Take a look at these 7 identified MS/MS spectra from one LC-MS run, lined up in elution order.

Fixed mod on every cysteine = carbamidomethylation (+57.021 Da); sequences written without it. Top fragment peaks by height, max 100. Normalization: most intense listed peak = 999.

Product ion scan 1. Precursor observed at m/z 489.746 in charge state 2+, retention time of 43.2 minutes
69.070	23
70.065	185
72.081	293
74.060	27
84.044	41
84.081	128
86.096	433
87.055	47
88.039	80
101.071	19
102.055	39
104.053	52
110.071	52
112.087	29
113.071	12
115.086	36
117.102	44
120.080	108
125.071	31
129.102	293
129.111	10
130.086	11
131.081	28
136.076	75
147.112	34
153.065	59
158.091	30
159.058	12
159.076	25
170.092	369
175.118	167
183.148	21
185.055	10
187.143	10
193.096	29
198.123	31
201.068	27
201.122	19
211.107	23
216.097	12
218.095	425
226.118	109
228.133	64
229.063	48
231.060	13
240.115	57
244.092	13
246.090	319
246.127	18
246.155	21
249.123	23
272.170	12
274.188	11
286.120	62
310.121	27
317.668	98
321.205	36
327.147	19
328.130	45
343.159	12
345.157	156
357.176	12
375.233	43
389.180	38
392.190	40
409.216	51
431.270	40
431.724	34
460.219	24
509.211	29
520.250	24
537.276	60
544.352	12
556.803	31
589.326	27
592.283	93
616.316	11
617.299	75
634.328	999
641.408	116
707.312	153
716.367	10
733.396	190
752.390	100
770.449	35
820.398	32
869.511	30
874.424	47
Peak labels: y1 175.118, y2 246.155, y3 409.216, y4 537.276, y5 634.328, y5^2+ 317.668, y6 733.396, b2 246.090, b3 345.157, y1-17 158.091, y3-17 392.190, y4-17 520.250, y5-17 617.299, y6-17 716.367, b2-17 229.063, b3-18 327.147, b3-17 328.130, a1 87.055, a2 218.095, int PQ-28 198.123, int PQ 226.118, int PQY 389.180, int PQYA 460.219, imm P 70.065, imm V 72.081, imm Q-17 84.044, imm Q 101.071, imm M 104.053, imm R-17 112.087, imm R 129.111, imm Y 136.076
Hits:
#1 NMVPQYAR 0.99
Bond coverage: 6 of 7
Measured neutral mass: 977.477 Da
Order not shown by the fragments: N1-M2
Likely co-fragmented peptide: GTIDGCLSR (2+, m/z 489.74): b2 159.076, y3 375.233, y5 592.283, y6 707.312, y7 820.398

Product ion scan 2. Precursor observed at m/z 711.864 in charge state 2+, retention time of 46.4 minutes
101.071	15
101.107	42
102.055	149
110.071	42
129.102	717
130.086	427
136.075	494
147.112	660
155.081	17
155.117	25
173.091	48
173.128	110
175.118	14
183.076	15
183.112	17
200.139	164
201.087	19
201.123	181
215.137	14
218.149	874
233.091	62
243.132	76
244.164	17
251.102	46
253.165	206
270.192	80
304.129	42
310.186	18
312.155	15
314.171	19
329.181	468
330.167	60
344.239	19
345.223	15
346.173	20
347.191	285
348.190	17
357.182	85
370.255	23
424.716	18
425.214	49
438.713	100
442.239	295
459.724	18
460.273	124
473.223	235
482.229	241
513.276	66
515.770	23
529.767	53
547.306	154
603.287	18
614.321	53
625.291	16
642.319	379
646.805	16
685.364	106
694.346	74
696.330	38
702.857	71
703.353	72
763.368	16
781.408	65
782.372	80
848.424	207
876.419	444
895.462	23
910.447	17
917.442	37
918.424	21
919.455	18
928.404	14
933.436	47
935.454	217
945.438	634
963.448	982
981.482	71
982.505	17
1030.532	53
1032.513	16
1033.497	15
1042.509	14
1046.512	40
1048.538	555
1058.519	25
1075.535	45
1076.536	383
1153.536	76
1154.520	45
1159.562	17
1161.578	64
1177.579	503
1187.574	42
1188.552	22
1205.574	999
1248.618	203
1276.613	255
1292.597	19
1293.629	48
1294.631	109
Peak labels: y1 147.112, y2 218.149, y3 347.191, y4 460.273, y5 547.306, y7 781.408, y8 910.447, y9 981.482, y11 1153.536, b2 270.192, b4 442.239, b5 513.276, b6 642.319, b7^2+ 357.182, b8 876.419, b8^2+ 438.713, b9 963.448, b9^2+ 482.229, b10 1076.536, b11 1205.574, b11^2+ 603.287, b12 1276.613, y1-18 129.102, y1-17 130.086, y2-18 200.139, y2-17 201.123, y3-18 329.181, y3-17 330.167, y12-17 1292.597, y12-17^2+ 646.805, b2-17 253.165, b3-17 310.186, b4-17 425.214, b6-17 625.291, b7-17 696.330, b9-18 945.438, b9-18^2+ 473.223, b10-18 1058.519, b10-18^2+ 529.767, b11-18 1187.574, b11-17 1188.552, a6 614.321, a8 848.424, a9 935.454, a10 1048.538, a11 1177.579, a12 1248.618, p-18^2+ 702.857, p-17^2+ 703.353, int AE-28 173.091, int AE-18 183.076, int AE 201.087, int IE-28 215.137, int YS-18 233.091, int IE 243.132, int YS 251.102, int IEA 314.171, imm K 101.107, imm E 102.055, imm Y 136.075
Hits:
#1 LRGDAEAYSIEAK 0.99
Bond coverage: 10 of 12
Measured neutral mass: 1421.713 Da
Order not shown by the fragments: L1-R2, G3-D4

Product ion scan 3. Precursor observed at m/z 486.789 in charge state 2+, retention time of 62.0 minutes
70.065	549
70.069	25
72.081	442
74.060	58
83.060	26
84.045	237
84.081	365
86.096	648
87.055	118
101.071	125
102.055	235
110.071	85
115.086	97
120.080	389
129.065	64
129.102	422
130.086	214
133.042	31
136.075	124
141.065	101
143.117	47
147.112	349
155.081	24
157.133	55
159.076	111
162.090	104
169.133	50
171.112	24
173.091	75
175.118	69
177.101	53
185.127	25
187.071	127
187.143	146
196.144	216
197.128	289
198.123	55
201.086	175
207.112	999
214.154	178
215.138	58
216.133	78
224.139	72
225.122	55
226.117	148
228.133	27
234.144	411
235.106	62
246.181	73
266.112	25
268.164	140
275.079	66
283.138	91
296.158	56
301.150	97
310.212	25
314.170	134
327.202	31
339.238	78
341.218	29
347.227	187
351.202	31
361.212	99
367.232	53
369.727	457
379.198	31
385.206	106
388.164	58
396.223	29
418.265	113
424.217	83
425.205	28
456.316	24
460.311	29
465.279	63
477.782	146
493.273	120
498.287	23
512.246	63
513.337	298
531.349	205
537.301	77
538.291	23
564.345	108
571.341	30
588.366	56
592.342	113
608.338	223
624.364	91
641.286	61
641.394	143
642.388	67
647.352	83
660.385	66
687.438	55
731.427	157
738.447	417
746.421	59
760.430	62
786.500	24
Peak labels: y1 147.112, y2 234.144, y3 347.227, y4 460.311, y5 588.366, y6 687.438, y7 786.500, b2 187.071, b4 385.206, y1-18 129.102, y1-17 130.086, y2-18 216.133, y5-17 571.341, b6-18 608.338, a2 159.076, p-18^2+ 477.782, int VVQ 327.202, int VQI 341.218, imm V 72.081, imm E-18 84.045, imm K-17 84.081, imm L/I 86.096, imm Q 101.071, imm E 102.055
Hits:
#1 GEVVQILSK 0.98
Bond coverage: 7 of 8
Measured neutral mass: 971.563 Da
Order not shown by the fragments: G1-E2
Likely co-fragmented peptide: QLAELAISK (2+, m/z 486.79): y4 418.265, y5 531.349, y6 660.385, y7 731.427

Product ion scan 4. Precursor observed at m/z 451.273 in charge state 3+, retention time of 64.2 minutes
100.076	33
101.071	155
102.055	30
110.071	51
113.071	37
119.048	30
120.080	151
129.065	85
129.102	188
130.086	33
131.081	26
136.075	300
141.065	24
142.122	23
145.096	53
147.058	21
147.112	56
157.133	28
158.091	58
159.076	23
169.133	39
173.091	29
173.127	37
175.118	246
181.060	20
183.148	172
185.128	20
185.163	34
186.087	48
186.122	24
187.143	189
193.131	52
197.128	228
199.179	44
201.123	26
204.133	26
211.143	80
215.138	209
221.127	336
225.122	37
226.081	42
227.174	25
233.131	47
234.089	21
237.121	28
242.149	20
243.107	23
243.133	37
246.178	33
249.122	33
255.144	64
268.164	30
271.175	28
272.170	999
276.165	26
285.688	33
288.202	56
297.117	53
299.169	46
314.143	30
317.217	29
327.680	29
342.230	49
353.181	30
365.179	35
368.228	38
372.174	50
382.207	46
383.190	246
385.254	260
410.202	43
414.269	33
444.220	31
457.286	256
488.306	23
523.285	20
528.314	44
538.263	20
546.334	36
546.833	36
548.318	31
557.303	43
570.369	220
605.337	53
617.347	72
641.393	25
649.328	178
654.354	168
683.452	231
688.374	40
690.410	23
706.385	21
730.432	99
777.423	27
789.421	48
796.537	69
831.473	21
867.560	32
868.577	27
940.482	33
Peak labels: y1 175.118, y2 272.170, y4 457.286, y5 570.369, y5^2+ 285.688, y6 683.452, y6^2+ 342.230, y7 796.537, b2 243.133, y1-17 158.091, y2-17 255.144, y10-17^2+ 546.833, b2-18 225.122, b3-18 353.181, b5-18 538.263, a1 102.055, a2 215.138, int NAI 299.169, int QNA 314.143, imm Q 101.071
Hits:
#1 EIQNAILLGKPR 0.99
Bond coverage: 7 of 11
Measured neutral mass: 1350.797 Da
Order not shown by the fragments: E1-I2, Q3-A5, G9-K10

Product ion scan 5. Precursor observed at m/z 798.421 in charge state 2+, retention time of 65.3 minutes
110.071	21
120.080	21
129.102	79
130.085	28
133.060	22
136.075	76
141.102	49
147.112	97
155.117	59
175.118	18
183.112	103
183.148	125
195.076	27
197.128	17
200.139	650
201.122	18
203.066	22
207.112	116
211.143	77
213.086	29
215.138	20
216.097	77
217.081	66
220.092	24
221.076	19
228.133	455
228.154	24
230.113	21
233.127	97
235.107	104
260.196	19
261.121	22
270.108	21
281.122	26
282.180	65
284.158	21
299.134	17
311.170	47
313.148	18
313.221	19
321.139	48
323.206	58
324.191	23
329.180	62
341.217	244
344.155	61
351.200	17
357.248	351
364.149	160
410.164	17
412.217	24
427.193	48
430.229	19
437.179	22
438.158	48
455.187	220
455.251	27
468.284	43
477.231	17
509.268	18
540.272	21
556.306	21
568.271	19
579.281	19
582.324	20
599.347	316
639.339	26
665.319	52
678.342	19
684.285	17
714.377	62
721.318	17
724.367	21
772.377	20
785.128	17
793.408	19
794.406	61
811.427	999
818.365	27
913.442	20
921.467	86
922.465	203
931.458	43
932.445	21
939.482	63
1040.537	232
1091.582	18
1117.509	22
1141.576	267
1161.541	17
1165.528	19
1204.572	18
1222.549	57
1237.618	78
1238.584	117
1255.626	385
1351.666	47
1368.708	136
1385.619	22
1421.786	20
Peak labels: y1 147.112, y2 260.196, y3 357.248, y6 599.347, y7 714.377, y8 811.427, y9 939.482, y10 1040.537, y11 1141.576, y12 1255.626, y13 1368.708, b2 228.133, b3 341.217, b5 556.306, y1-18 129.102, y1-17 130.085, y4-17 468.284, y6-17 582.324, y8-17 794.406, y9-18 921.467, y9-17 922.465, y12-18 1237.618, b3-18 323.206, b3-17 324.191, b6-18 639.339, a2 200.139, a3 313.221, int PI-28 183.148, int PI 211.143, int PD 213.086, int NT 216.097, int TQ 230.113, int PDG 270.108, int LNT-18 311.170, int LNT 329.180, int LNTT 430.229, int PDGGQ 455.187
Hits:
#1 NLLNTTQPDGGQPIK 0.99
Bond coverage: 11 of 14
Measured neutral mass: 1594.827 Da
Order not shown by the fragments: N1-L2, G10-Q12

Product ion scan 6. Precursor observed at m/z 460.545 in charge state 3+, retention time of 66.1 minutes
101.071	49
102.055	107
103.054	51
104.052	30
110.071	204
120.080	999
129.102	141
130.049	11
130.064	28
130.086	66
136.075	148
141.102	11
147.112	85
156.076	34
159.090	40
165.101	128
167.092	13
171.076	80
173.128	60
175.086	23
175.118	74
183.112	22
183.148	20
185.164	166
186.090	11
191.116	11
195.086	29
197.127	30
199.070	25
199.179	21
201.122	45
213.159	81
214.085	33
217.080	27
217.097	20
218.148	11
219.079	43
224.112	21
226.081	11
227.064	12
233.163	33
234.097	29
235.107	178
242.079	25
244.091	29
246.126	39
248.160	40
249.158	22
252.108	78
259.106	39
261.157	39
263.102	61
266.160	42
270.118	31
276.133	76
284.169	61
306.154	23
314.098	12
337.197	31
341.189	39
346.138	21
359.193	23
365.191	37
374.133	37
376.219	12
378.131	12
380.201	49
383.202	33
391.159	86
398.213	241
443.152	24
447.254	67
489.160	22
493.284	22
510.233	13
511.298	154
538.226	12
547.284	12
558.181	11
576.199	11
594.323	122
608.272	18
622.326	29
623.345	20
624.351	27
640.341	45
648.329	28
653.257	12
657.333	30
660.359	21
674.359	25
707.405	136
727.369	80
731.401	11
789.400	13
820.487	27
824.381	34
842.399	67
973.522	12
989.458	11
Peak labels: y1 147.112, y2 284.169, y3 341.189, y4 398.213, y5 511.298, y6 640.341, y7 727.369, y8 842.399, y9 989.458, b2 276.133, b3 391.159, b4 538.226, b5 653.257, y1-18 129.102, y1-17 130.086, y2-18 266.160, y4-18 380.201, y6-18 622.326, y8-18 824.381, y11-17^2+ 608.272, b2-17 259.106, b3-17 374.133, a4 510.233, int GH-28 167.092, int GH 195.086, int SE-18 199.070, int SE 217.080, int DF-28 235.107, int QD 244.091, int GGH 252.108, int DF 263.102, int LGGH 365.191, imm Q 101.071, imm E 102.055, imm H 110.071, imm F 120.080
Hits:
#1 FQDFDSELGGHK 0.99
Bond coverage: 10 of 11
Measured neutral mass: 1378.613 Da
Order not shown by the fragments: F1-Q2

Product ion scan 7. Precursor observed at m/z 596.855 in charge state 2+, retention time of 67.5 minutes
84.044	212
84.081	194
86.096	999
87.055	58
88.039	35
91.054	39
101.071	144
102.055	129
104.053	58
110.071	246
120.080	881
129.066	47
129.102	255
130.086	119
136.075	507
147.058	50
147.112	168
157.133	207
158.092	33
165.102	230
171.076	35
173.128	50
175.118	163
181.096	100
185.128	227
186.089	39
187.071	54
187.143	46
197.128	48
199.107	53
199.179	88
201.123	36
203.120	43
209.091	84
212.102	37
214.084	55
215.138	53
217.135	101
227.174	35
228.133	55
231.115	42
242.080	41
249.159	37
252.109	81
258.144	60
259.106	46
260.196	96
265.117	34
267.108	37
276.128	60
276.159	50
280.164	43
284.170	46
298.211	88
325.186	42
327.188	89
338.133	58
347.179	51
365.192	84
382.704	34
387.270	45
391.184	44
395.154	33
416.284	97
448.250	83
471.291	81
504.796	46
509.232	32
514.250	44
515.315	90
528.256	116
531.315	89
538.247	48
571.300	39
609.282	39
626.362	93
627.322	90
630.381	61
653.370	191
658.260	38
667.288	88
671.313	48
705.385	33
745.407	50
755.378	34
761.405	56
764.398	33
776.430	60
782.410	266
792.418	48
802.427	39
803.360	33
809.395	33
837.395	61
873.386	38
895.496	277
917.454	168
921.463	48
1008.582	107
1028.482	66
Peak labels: y1 175.118, y3 387.270, y5 653.370, y5^2+ 327.188, y6 782.410, y7 895.496, y7^2+ 448.250, y8 1008.582, y8^2+ 504.796, b2 185.128, b3 298.211, y1-17 158.092, y6-18 764.398, y6-18^2+ 382.704, a2 157.133, int IEHE 509.232, imm E-18 84.044, imm L/I 86.096, imm E 102.055, imm H 110.071
Hits:
#1 ALIIEHELVR 0.99
Bond coverage: 6 of 9
Measured neutral mass: 1191.695 Da
Order not shown by the fragments: A1-L2, H6-E7, L8-V9
Likely co-fragmented peptide: FQDGDVDGVIK (2+, m/z 596.79): y1 147.112, y2 260.196, y4 416.284, y5 531.315, y6 630.381, y7 745.407, y8 802.427, y9 917.454

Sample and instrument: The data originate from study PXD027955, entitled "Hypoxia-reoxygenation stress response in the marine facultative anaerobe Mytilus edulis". This one is from Mytilus edulis. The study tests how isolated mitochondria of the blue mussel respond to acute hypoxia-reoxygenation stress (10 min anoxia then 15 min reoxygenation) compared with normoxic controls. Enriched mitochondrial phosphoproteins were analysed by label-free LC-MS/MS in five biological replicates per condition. Sample details: material: digestive gland mitochondria; extract: phosphoprotein enrichment; treatment: hypoxia-reoxygenation (10 min anoxia, 15 min reoxygenation). Proteolysis was carried out with trypsin. MS used: Q Exactive.